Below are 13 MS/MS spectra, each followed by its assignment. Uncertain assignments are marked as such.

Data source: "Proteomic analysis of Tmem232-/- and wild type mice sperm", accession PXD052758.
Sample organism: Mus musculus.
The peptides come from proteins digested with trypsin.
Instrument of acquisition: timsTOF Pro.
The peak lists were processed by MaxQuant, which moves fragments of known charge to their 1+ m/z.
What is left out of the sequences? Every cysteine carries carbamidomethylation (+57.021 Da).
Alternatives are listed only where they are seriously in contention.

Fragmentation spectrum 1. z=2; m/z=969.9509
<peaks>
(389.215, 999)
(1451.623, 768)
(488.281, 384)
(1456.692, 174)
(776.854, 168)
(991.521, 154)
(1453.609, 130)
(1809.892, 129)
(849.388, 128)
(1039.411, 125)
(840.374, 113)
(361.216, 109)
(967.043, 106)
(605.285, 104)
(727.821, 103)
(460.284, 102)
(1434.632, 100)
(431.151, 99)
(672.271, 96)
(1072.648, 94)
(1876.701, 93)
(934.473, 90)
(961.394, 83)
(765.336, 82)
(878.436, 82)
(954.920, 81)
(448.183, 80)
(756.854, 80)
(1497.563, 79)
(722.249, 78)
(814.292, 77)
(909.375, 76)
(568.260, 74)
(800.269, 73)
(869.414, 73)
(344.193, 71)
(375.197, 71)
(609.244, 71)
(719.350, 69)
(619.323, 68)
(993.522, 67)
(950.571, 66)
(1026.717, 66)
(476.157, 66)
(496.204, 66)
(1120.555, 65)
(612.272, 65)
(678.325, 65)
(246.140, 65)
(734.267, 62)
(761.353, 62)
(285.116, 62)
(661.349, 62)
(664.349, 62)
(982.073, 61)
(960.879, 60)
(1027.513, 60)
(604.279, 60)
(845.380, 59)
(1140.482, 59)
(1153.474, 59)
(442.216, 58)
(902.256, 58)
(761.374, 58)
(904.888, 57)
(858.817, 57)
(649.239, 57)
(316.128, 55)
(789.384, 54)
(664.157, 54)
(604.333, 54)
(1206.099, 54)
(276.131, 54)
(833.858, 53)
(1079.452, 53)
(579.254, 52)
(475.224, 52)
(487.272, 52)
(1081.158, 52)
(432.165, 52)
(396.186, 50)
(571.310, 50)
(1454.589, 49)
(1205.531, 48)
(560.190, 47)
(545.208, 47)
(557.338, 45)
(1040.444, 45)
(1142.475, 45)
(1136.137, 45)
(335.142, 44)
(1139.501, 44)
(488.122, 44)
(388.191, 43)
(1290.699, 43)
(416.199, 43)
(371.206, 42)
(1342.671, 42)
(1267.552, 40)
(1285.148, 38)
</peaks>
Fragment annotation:
579.254	y4
678.325	y5 +V
1039.411	y8 +MDD
1267.552	y10 +EV
1451.623	y12 +PS
389.215	b3 +IFQ
488.281	b4 +V
904.888	y15-NH3 2+
371.206	b3-H2O
Peptide: IFQVPSEVMDDVM(ox)QER
Estimated confidence: strong, 90%
Alternatives: none in contention
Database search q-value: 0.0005

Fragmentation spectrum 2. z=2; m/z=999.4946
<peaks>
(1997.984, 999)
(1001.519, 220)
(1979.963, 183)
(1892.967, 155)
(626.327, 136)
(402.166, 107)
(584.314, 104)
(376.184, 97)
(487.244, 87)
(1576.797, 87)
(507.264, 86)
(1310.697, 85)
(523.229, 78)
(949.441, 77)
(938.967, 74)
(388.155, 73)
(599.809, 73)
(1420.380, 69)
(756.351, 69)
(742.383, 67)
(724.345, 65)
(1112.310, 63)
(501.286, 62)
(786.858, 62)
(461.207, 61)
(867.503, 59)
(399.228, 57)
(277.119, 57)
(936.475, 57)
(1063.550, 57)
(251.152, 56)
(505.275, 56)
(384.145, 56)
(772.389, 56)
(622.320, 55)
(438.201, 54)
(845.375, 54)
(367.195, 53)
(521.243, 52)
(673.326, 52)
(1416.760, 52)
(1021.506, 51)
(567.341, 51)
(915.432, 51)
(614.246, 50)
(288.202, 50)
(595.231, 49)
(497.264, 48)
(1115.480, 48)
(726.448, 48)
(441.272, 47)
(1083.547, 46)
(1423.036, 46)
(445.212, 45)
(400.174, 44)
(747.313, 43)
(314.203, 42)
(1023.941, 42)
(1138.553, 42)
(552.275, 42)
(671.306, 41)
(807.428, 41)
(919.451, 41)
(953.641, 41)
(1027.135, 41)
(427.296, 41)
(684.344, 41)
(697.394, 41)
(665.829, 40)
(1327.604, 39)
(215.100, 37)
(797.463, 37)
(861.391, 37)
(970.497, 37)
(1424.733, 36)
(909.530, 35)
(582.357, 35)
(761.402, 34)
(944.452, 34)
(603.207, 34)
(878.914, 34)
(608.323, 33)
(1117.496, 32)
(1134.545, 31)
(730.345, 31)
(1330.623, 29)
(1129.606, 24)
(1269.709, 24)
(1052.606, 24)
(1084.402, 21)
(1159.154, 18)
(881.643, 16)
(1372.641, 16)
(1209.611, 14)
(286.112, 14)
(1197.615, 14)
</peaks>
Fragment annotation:
288.202	y2 +IR
949.441	y8
1209.611	y10 +FL
1372.641	y11 +Y
277.119	b2 +EF
376.184	b3 +V
626.327	b5 +LH
936.475	b7 +YF
399.228	y3-H2O
772.389	y7-NH3
608.323	b5-H2O
1997.984	parent
Peptide: EFVLHYFLCDGTVEIR
Estimated confidence: strong, 90%
Alternatives: none in contention
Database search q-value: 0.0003

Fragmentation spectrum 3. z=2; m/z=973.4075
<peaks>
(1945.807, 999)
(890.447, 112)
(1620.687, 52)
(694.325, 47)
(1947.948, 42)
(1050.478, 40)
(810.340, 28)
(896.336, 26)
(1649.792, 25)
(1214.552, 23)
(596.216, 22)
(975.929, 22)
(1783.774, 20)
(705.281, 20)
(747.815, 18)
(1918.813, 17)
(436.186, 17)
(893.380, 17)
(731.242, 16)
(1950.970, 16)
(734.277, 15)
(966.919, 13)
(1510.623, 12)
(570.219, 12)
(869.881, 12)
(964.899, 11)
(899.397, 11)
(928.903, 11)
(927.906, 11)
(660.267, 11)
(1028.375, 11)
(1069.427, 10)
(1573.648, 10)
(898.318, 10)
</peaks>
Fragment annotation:
436.186	y3 +ECK
596.216	y4 +C
899.397	y6 +FR
1510.623	b13
964.899	parent-NH3 2+
Peptide: GHHCLNSPGSFRCECK
Estimated confidence: weak, 60%
Alternatives: none of these [weak, 40%]

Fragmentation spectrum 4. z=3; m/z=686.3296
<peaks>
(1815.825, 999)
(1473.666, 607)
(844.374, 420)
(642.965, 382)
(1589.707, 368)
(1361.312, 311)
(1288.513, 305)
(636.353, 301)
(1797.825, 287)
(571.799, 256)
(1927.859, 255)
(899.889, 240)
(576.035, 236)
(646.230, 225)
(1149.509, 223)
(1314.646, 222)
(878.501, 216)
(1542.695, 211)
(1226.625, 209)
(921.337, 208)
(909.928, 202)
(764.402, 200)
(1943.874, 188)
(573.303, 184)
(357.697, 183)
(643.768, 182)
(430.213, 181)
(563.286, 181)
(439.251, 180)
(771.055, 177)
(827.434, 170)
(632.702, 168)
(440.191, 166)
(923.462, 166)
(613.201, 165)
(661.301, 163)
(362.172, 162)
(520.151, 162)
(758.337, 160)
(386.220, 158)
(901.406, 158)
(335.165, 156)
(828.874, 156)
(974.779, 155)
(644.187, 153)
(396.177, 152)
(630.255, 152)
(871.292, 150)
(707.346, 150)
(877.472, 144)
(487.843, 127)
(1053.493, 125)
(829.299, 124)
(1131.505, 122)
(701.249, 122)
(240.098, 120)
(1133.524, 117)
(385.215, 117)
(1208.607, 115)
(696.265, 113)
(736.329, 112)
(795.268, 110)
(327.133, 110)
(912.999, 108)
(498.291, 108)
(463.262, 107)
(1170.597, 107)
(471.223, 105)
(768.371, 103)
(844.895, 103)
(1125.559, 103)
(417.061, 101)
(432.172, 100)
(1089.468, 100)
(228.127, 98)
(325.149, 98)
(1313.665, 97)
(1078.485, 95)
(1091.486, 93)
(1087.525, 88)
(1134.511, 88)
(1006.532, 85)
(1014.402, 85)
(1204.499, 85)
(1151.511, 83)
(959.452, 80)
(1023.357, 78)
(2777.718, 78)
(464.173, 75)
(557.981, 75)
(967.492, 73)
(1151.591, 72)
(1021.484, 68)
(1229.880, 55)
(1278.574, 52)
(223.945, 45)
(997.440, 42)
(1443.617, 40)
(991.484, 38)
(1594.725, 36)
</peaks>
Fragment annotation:
385.215	y3 +HTK
764.402	y6 +EHL
877.472	y7 +L
439.251	y7 2+
1006.532	y8 +E
1226.625	y10 +GY
1313.665	y11 +S
1473.666	y12 +C
1815.825	y15 +QVD
1943.874	y16 +Q
1151.591	y9-H2O
1208.607	y10-H2O
1797.825	y15-H2O
899.889	y15-NH3 2+
Peptide: IQQVDCSGYELEHLHTK
Estimated confidence: very strong, 99%
Alternatives: none in contention
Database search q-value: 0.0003

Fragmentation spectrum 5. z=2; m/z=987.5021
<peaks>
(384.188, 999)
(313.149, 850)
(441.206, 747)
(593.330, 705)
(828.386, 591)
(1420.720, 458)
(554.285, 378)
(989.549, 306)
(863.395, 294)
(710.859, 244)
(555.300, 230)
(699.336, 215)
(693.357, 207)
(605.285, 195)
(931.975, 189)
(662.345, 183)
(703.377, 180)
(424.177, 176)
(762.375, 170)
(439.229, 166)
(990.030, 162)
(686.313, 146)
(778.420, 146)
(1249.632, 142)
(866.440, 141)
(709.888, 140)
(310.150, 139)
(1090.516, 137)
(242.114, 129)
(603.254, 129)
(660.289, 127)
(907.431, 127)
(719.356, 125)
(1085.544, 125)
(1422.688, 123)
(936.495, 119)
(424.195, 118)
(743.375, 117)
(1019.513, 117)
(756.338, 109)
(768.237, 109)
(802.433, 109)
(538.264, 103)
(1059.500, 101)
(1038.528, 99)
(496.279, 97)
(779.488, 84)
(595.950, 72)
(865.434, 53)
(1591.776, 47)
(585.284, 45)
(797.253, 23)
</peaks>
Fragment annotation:
496.279	y4
593.330	y5 +P
778.420	y7 +GQ
865.434	y8 +S
936.495	y9 +A
1420.720	y14
710.859	y14 2+
242.114	b2 +(ac)-AQ
313.149	b3 +A
384.188	b4 +A
441.206	b5 +G
554.285	b6 +L
1038.528	b11
703.377	y6-H2O
1019.513	y10-H2O
424.177	b5-NH3
762.375	b8-NH3
Peptide: (ac)-AQAAGLPQASTASGQPYVSK
Estimated confidence: very strong, 99%
Alternatives: none in contention
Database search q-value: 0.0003

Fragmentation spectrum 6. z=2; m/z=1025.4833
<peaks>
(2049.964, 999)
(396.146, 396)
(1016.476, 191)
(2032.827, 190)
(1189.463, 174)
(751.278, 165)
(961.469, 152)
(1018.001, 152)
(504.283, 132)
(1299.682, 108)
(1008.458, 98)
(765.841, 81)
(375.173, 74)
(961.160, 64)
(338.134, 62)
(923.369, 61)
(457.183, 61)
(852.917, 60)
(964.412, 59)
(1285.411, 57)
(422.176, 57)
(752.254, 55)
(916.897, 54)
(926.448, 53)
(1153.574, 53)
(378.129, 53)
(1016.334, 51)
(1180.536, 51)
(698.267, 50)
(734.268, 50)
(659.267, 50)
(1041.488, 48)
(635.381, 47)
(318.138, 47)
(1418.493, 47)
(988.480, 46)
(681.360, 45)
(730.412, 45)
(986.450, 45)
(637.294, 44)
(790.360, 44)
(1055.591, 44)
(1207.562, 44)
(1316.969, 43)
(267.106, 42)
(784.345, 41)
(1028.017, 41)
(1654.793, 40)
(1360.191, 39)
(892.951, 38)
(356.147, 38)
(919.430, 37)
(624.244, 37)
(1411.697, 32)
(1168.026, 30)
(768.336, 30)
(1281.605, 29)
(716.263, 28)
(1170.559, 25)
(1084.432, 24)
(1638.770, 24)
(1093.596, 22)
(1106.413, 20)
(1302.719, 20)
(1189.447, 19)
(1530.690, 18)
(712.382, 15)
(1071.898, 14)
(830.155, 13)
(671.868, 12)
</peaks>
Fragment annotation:
1654.793	y14
267.106	b2 +EH
396.146	b3 +E
751.278	b6 +PEE
1106.413	b9 +PEE
712.382	y6-H2O
1189.463	b10-H2O
1016.476	parent-H2O 2+
Peptide: EHEPEEPEETLQVENLK
Estimated confidence: strong, 90%
Alternatives: none in contention
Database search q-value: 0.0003

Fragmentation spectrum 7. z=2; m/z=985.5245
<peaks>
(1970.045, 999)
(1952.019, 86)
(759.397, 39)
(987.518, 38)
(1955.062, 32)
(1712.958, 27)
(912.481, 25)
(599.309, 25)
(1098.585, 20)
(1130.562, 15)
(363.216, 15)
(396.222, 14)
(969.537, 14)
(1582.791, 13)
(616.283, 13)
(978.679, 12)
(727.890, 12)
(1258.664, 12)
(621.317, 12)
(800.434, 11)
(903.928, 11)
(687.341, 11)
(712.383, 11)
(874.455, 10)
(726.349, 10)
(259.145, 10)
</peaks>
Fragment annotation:
759.397	y7
1130.562	y10 +EEI
1258.664	y11 +K
800.434	y14 2+ +EVL
1712.958	y15 +I
599.309	b5
712.383	b6 +L
969.537	b8 +KE
1098.585	b9 +E
912.481	b16 2+
621.317	y11-NH3 2+
1970.045	parent
Peptide: QEIEVLKEEIGNAQLEK
Estimated confidence: strong, 90%
Alternatives: none in contention
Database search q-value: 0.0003

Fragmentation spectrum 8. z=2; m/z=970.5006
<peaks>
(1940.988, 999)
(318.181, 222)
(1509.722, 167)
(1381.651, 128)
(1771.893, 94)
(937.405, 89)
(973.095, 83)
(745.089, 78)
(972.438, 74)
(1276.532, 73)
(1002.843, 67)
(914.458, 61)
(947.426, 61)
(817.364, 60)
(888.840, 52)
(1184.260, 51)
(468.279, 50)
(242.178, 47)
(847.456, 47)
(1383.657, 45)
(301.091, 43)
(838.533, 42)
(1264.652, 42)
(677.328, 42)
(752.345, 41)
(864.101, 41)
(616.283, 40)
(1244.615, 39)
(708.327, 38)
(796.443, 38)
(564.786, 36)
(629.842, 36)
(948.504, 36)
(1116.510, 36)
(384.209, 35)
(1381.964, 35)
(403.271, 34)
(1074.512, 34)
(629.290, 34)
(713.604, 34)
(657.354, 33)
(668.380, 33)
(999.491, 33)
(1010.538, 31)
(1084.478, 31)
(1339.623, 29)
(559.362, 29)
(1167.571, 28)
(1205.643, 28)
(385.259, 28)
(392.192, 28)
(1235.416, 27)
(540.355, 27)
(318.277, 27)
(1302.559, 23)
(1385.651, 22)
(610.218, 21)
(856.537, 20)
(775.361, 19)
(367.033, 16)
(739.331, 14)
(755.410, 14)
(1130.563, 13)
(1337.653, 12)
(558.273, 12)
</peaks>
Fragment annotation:
937.405	y8
1084.478	y9 +F
1381.651	y12 +PTV
1509.722	y13 +K
318.181	b3 +GLF
559.362	b5 +IK
856.537	b8 +PTV
1205.643	b11 +FSD
838.533	b8-H2O
Peptide: GLFIKPTVFSDVTDNMR
Estimated confidence: strong, 90%
Alternatives: none in contention
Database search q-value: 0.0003

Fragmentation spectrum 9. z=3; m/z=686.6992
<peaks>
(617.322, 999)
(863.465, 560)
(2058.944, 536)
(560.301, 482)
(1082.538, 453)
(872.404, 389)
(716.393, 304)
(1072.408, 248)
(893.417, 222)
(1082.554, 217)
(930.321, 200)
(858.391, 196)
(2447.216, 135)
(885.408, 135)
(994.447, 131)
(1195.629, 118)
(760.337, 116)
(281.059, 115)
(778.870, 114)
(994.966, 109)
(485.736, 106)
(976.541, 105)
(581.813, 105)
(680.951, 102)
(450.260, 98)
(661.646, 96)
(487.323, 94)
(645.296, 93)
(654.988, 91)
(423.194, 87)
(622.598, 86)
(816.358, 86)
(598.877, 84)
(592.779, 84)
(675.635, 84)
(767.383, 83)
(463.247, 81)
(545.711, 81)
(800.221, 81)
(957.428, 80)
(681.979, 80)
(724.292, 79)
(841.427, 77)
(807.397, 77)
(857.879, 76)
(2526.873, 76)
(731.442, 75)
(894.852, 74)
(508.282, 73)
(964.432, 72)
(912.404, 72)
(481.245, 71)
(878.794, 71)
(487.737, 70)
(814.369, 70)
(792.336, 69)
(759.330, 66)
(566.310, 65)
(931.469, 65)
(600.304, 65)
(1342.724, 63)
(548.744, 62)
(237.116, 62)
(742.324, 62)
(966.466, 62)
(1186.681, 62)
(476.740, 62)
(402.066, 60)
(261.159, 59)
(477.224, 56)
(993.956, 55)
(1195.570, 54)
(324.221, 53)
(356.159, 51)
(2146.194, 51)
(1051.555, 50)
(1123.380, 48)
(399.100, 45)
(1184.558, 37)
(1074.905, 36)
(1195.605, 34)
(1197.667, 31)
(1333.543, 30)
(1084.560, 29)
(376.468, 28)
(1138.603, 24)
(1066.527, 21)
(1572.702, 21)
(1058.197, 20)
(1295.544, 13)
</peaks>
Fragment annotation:
463.247	y5
560.301	y6 +P
617.322	y7 +G
716.393	y8 +V
863.465	y9 +F
976.541	y10 +L
1186.681	y12 +PI
759.330	b6
872.404	b7 +I
1082.554	b9 +PI
1195.629	b10 +L
600.304	y7-NH3
Peptide: TYLDHEIPILFVGPTGTGK
Estimated confidence: strong, 90%
Alternatives: none in contention
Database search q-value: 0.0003

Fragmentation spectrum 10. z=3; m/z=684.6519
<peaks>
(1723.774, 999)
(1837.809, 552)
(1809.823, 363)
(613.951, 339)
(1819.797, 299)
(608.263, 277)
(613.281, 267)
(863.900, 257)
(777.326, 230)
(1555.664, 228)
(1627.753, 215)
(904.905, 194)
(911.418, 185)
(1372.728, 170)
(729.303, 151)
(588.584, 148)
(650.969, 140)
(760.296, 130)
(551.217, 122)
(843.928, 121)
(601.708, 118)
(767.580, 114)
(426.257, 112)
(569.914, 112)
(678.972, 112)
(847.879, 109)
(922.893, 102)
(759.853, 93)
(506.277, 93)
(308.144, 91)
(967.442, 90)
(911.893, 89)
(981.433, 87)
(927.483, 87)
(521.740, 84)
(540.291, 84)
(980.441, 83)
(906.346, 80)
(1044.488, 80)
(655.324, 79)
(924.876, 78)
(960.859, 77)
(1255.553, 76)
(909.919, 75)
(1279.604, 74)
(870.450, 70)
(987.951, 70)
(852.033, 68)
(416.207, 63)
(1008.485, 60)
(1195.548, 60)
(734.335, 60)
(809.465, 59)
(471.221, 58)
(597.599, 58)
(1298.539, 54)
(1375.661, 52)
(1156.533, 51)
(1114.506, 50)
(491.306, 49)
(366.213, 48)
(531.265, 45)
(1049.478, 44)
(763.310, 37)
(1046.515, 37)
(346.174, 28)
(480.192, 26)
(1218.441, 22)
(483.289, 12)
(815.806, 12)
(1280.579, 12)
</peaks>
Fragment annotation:
540.291	y4
655.324	y5 +D
1044.488	y8 +CKT
1555.664	y12
1723.774	y14 +PA
1837.809	y15 +N
650.969	y16 3+ +I
1819.797	y15-H2O
967.442	y16-NH3 2+
416.207	b8-NH3 2+
678.972	parent-NH3 3+
Peptide: TINPAVDHCCKTDFAFR
Estimated confidence: strong, 90%
Alternatives: none in contention
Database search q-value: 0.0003

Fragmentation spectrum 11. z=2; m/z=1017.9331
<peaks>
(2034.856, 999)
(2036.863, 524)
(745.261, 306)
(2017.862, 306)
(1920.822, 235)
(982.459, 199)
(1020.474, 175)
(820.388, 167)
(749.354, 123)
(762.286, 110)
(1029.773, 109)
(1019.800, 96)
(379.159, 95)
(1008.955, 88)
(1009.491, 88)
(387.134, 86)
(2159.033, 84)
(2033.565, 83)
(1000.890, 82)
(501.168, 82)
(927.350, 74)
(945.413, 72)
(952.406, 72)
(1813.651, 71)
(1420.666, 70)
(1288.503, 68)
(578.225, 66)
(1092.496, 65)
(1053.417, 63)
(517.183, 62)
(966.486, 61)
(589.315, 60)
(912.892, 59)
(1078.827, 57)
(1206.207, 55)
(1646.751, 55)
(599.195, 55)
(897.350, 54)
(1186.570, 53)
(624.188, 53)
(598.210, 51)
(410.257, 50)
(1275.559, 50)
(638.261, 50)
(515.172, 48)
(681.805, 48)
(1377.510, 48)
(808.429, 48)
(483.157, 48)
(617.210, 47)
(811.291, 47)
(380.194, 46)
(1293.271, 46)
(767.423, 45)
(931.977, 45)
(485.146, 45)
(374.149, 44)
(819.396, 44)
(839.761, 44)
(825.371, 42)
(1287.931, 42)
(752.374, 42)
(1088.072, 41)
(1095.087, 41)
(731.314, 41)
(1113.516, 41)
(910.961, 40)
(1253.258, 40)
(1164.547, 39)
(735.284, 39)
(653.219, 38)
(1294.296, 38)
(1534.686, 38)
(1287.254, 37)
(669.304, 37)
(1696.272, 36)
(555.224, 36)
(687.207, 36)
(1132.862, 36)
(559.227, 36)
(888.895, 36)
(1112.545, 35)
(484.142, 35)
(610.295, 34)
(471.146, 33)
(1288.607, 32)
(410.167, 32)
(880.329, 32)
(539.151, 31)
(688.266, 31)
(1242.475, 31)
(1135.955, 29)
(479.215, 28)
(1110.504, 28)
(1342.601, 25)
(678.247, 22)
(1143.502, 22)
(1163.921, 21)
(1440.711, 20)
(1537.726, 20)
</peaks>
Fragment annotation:
819.396	y7
982.459	y8 +Y
1110.504	y9 +Q
1420.666	y11 +FY
1534.686	y12 +N
1920.822	y15 +PCE
501.168	b4
762.286	b6 +NF
1053.417	b8 +YQ
952.406	y15-NH3 2+
483.157	b4-H2O
484.142	b4-NH3
745.261	b6-NH3
2034.856	parent
Peptide: NPCENFYQYACGGWLR
Estimated confidence: strong, 90%
Alternatives: none in contention
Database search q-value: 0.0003

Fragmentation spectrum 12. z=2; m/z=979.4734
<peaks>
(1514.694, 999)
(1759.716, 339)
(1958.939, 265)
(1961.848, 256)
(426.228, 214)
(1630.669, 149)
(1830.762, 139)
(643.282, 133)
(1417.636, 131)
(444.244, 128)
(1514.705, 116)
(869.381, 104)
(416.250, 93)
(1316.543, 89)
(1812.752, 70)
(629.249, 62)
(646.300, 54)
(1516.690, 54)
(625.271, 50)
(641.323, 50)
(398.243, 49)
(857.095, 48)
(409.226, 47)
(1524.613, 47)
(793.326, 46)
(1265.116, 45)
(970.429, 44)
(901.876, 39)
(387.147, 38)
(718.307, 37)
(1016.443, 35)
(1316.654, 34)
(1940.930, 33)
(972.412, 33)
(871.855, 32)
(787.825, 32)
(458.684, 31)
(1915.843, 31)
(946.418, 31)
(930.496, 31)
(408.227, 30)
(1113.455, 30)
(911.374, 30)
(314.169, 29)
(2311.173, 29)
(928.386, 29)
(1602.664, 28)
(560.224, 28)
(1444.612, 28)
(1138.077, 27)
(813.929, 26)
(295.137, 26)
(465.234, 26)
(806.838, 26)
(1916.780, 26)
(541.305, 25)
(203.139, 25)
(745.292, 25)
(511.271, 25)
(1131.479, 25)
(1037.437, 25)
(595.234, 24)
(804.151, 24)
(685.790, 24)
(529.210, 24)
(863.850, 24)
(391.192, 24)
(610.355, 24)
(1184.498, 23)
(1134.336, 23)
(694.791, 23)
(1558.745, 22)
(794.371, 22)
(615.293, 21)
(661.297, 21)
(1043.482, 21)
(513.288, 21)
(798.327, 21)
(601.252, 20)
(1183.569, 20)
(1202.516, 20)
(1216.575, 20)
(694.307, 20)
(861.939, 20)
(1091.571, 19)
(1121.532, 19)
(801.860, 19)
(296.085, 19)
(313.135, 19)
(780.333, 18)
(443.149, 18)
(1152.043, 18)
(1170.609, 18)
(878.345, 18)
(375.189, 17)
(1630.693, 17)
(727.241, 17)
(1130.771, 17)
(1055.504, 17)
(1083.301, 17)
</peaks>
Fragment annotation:
1037.437	y8
1417.636	y12
1514.694	y13 +P
444.244	b5
541.305	b6 +P
1183.569	b12
426.228	b5-H2O
416.250	a5
Peptide: GATTLPPPSVMMEEVNER
Estimated confidence: weak, 60%
Alternatives: none of these [weak, 40%]

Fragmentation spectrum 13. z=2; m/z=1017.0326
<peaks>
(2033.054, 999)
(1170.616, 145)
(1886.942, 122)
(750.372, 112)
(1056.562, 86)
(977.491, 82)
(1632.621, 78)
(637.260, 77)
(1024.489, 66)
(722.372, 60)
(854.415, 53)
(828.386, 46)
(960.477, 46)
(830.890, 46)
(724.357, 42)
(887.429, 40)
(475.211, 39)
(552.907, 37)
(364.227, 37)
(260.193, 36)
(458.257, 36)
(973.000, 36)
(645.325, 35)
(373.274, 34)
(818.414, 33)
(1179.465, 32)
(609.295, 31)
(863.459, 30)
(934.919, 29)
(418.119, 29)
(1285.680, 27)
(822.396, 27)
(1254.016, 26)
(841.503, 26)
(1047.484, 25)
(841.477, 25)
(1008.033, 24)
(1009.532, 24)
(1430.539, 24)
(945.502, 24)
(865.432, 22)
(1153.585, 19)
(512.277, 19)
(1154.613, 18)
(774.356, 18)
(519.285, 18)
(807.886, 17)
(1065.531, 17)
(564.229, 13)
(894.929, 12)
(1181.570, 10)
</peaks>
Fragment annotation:
260.193	y2 +IK
373.274	y3 +I
841.477	y7
1056.562	y9 +SQ
1170.616	y10 +N
750.372	b6
863.459	b7 +I
977.491	b8 +N
830.890	b14 2+
887.429	b15 2+ +I
1886.942	b16 +I
1153.585	y10-NH3
960.477	b8-NH3
1047.484	b9-NH3
822.396	b14-NH3 2+
722.372	a6
1008.033	parent-H2O 2+
2033.054	parent
Peptide: TKDEYLINSQTTEHIIK
Estimated confidence: strong, 90%
Alternatives: none in contention
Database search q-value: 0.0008